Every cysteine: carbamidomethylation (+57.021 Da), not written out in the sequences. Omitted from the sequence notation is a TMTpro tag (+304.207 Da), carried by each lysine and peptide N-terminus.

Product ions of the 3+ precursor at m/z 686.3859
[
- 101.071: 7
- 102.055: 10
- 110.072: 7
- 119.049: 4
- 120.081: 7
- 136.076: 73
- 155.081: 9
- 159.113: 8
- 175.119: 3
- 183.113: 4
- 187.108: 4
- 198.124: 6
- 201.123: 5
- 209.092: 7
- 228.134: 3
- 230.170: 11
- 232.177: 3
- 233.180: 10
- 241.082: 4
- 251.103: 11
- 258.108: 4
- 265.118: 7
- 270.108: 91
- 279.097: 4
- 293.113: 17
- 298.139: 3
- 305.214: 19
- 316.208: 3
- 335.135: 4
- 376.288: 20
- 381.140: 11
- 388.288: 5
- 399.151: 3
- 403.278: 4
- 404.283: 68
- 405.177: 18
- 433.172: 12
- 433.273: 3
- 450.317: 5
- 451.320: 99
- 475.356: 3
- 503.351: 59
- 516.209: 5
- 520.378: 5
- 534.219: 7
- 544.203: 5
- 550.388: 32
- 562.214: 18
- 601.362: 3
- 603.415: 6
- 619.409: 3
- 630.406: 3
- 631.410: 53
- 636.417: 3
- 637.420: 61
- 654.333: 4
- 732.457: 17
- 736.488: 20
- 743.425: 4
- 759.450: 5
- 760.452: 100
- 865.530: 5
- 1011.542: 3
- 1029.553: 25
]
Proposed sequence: VVQEPGDYEVSVK
Conf.: near certain, 99%
Calculated monoisotopic mass: 2056.1338 Da
Precursor mass error: +1.0 ppm
Species: Homo sapiens
Assignments: 760.452: b4 | 451.320: y1 | 270.108: int PGD | 136.076: Imm-Y | 404.283: b1 | 637.420: y3 | 503.351: b2 | 631.410: b3 | 550.388: y2 | 1029.553: b7 | 376.288: a1 | 736.488: y4 | 305.214: cleaved tag | 562.214: int PGDYE | 732.457: a4 | 293.113: int YE | 433.172: int PGDY | 251.103: int DY-CO | 102.055: Imm-E | 155.081: int PG | 159.113: int VS-CO | 265.118: int YE-CO | 101.071: Imm-Q | 603.415: a3 | 865.530: y5 | 279.097: int DY | 187.108: int VS | 743.425: b4-NH3 | 258.108: int QE | 619.409: y3-H2O | 228.134: int VQ | 1011.542: b7-H2O | 475.356: a2 | 399.151: int EPGD | 433.273: y5^2

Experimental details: The sample originates from Homo sapiens. Protein digestion was performed with trypsin. Acquired on Q Exactive with HCD.